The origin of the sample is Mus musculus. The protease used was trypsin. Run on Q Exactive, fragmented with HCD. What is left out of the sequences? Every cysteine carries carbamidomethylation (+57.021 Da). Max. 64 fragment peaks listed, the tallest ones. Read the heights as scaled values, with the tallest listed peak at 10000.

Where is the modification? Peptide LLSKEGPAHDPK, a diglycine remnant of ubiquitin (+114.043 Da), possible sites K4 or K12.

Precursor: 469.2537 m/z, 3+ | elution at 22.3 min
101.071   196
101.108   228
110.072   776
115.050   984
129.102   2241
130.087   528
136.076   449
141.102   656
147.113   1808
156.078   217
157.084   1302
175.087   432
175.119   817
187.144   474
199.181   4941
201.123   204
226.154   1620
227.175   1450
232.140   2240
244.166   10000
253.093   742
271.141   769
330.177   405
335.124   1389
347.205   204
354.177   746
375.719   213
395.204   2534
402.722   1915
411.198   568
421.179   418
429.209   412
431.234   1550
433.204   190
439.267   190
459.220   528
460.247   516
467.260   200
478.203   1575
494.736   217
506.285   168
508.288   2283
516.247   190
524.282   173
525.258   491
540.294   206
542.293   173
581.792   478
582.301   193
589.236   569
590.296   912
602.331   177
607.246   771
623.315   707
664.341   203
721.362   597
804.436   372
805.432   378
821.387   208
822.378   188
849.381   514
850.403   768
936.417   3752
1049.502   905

The modification must be on K4, not on K12, to fit y_1 at 147.113, y_2 at 244.166 and y_8 at 850.403. site: K4 | peptide: LLSK[GG]EGPAHDPK.

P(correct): 99%
Assigned peaks: {"147.113": "y_1", "244.166": "y_2", "664.341": "y_6", "721.362": "y_7", "850.403": "y_8", "590.296": "y_10^2", "227.175": "b_2", "524.282": "b_9^2", "581.792": "b_10^2", "129.102": "y_1-18", "130.087": "y_1-17", "226.154": "y_2-18", "199.181": "a_2", "411.198": "internal K[GG]EG-18", "421.179": "internal PAHD", "429.209": "internal K[GG]EG", "459.220": "internal SK[GG]E", "101.108": "immonium K", "110.072": "immonium H"}